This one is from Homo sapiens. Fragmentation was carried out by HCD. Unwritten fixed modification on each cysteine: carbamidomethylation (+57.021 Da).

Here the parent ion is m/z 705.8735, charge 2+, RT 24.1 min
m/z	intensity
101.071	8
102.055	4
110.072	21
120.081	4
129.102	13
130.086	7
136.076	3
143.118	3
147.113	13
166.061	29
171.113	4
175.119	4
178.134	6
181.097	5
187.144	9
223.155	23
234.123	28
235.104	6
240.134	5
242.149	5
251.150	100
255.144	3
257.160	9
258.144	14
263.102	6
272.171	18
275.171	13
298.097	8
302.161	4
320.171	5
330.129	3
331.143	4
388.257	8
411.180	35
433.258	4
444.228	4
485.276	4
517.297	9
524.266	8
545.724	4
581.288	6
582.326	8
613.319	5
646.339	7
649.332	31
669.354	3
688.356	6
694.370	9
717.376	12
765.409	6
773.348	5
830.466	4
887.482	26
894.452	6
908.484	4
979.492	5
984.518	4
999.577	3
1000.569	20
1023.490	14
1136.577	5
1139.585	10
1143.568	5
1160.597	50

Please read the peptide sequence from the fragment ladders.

The neutral mass calculated from the precursor m/z 705.8735 and charge 2+ is 1409.732 Da.

y series | from C-terminus | start H2O + H+ (19.018):
y1 147.113: +128.095 = K
y2 275.171: +128.058 = Q
y3 388.257: +113.086 = L/I
y4 517.297: +129.040 = E
y5 646.339: +129.042 = E
y6 717.376: +71.037 = A
y7 830.466: +113.090 = L/I
y8 887.482: +57.016 = G
y9 1000.569: +113.087 = L/I
y10 1160.597: +160.028 = C(+57.02)
Remainder from the last y ion to MH+: 250.14 = maybe H + L/I; order not shown

b ions in order from the N-terminus, measured from a proton (1.007):
b2 251.150: +250.143 = maybe H + L/I; order not shown
b3 411.180: +160.030 = C(+57.02)
b4 524.266: +113.086 = L/I
b5 581.288: +57.022 = G
b6 694.370: +113.082 = L/I
b7 765.409: +71.039 = A
b8 894.452: +129.043 = E
b9 1023.490: +129.038 = E
b10 1136.577: +113.087 = L/I
How far from the last b ion to MH+ minus water? 256.15 = maybe K + Q; order not shown

So far the sequence reads (250.143 Da)CLGLAEELQK, with masses in place of the unread parts. L is written for L/I.

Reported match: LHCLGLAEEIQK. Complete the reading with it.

The gap of 250.143 is LH, calculated 250.143.
Calculated mass 1409.734 Da; observed 1409.732 Da.

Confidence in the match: almost certain, 99%
Peak assignments: 147.113 (y1) | 275.171 (y2) | 388.257 (y3) | 517.297 (y4) | 646.339 (y5) | 717.376 (y6) | 830.466 (y7) | 887.482 (y8) | 1000.569 (y9) | 1160.597 (y10) | 649.332 (y11^2) | 251.150 (b2) | 411.180 (b3) | 524.266 (b4) | 581.288 (b5) | 694.370 (b6) | 765.409 (b7) | 894.452 (b8) | 1023.490 (b9) | 1136.577 (b10) | 129.102 (y1-18) | 130.086 (y1-17) | 257.160 (y2-18) | 258.144 (y2-17) | 1143.568 (y10-17) | 223.155 (a2) | 143.118 (internal LG-28) | 171.113 (internal LG) | 242.149 (internal IQ) | 298.097 (internal HC) | 330.129 (internal AEE) | 331.143 (internal CLG) | 444.228 (internal CLGL) | 101.071 (imm. Q) | 102.055 (imm. E) | 110.072 (imm. H)